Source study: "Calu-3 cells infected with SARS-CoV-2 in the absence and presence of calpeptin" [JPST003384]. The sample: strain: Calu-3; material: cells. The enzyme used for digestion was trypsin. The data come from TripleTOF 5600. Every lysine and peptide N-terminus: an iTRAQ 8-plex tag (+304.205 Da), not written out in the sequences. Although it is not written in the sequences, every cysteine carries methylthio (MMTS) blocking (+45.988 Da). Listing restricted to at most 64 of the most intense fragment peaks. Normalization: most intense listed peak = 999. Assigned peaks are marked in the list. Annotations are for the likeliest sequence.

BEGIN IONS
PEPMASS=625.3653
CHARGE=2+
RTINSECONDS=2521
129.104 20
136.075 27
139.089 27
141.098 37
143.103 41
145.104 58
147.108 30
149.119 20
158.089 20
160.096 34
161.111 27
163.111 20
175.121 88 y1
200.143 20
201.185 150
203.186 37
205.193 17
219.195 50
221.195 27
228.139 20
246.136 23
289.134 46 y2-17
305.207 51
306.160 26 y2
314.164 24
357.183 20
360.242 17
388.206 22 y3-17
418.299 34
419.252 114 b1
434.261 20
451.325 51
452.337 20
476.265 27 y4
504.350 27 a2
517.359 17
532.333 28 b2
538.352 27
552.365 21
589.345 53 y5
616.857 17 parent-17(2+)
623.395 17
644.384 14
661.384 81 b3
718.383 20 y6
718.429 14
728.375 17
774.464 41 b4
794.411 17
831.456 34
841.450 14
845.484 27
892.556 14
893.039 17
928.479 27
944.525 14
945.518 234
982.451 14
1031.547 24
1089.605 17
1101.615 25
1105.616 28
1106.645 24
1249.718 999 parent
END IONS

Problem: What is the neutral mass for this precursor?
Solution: That works out to 1248.716 Da: (m/z − 1.00728) × 2.

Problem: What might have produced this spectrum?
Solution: NIELAVMR
Match probability: 99%
Also possible: -

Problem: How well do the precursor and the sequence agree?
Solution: theoretical_mz=625.3656; error=-0.5 ppm.

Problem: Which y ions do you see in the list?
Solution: y1, y2, y4, y5 and y6.